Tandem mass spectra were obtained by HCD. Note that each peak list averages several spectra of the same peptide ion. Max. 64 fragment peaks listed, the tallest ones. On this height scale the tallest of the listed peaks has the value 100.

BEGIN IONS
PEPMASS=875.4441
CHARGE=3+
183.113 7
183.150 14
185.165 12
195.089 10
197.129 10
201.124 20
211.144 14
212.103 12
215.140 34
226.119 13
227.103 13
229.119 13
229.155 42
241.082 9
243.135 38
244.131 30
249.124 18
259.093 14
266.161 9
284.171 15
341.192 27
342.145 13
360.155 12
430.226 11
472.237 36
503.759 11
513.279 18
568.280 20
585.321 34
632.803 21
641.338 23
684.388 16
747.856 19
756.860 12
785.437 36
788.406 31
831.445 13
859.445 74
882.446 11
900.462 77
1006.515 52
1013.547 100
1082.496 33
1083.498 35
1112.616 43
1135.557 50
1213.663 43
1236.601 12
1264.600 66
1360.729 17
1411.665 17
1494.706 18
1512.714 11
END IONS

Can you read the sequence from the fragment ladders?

Precursor m/z = 875.4441, charge = 3+, neutral mass = 2623.310 Da.

y series, reading in from the C-terminus, initial value water plus a proton (19.018):
y2 284.171: +265.153 = a gap consistent with H + K
y3 341.192: +57.021 = G
y4 472.237: +131.045 = M
y5 585.321: +113.084 = L/I
y6 684.388: +99.067 = V
y7 785.437: +101.049 = T
y8 900.462: +115.025 = D
y9 1013.547: +113.085 = L/I
y10 1112.616: +99.069 = V
y11 1213.663: +101.047 = T
y12 1360.729: +147.066 = F
The gap from the last y ion to the whole peptide (MH+) is 1263.59, which corresponds to unidentified residues

The b ladder begins at 1.007 (a proton) and is read from the N-terminus:
b(n) 513.279: +512.272 = unidentified residues
b(n) 641.338: +128.059 = Q
b(n) 788.406: +147.068 = F
b(n) 859.445: +71.039 = A
b(n) 1006.515: +147.070 = F
b(n) 1135.557: +129.042 = E
b(n) 1264.600: +129.043 = E
b(n) 1411.665: +147.065 = F
b(n) 1512.714: +101.049 = T

Together the steps give [gap 512.272]QFAFEEFTVLDTVLMG[gap 265.153], with each open stretch written as its mass. Each L may be isoleucine.

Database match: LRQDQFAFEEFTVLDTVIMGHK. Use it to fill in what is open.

Gap 512.272 -> LRQD (512.271)
Gap 265.153 -> HK (265.154)
Calculated mass 2623.310 Da; observed 2623.310 Da.

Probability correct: 99%
Fragment assignments:
mz,ion
183.113,int TV-H2O
195.089,int GH
201.124,int TV
229.119,int LD
241.082,int EE-H2O
249.124,int FT
259.093,int EE
266.161,y2-H2O
284.171,y2
341.192,y3
430.226,b7(2+)
472.237,y4
503.759,b8(2+)
513.279,b4
568.280,b9(2+)
585.321,y5
632.803,b10(2+)
641.338,b5
684.388,y6
747.856,b12-H2O(2+)
756.860,b12(2+)
785.437,y7
788.406,b6
831.445,a7
859.445,b7
882.446,y8-H2O
900.462,y8
1006.515,b8
1013.547,y9
1112.616,y10
1135.557,b9
1213.663,y11
1236.601,a10
1264.600,b10
1360.729,y12
1411.665,b11
1494.706,b12-H2O
1512.714,b12